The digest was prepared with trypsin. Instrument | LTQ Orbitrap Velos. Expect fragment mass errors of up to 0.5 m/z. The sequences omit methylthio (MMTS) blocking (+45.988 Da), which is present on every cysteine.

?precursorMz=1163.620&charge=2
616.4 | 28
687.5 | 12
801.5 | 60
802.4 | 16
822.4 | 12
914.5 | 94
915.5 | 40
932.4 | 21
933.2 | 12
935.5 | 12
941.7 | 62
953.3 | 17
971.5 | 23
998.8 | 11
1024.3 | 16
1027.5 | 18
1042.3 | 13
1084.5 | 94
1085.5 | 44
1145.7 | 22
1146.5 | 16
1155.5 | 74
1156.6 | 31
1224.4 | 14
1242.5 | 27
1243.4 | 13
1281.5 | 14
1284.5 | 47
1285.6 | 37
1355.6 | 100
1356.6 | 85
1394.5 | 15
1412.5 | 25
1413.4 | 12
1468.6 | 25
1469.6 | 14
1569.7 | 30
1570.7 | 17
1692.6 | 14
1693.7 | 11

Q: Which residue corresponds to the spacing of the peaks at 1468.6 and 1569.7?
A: The gap equals 101.1 and corresponds to threonine (T), which has a residue mass of 101.0.

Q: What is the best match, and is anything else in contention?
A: ELSDPSQTIAEAGILNASLLQR
Chance of being right: 99%

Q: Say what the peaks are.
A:
y13	1355.6
y8	914.5
y10	1084.5
y13 13C	1356.6
y11	1155.5
y18++	941.7
y7	801.5
y12	1284.5
y10 13C	1085.5
y8 13C	915.5
y12 13C	1285.6
y11 13C	1156.6
y15	1569.7
y5	616.4
b12	1242.5
y14	1468.6
b14	1412.5
b9	971.5
y9	1027.5
y15 13C	1570.7
b9-H2O	953.3
b10-H2O	1024.3
y7 13C	802.4
b14-H2O	1394.5
b13-H2O	1281.5
y14 13C	1469.6
b12-H2O	1224.4
b17-H2O	1692.6
b12 13C	1243.4
b10	1042.3
b14 13C	1413.4
y6	687.5
y19++	998.8

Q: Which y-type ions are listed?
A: y5, y6, y7, y8, y9, y10, y11, y12, y13, y14, y15, y18 and y19.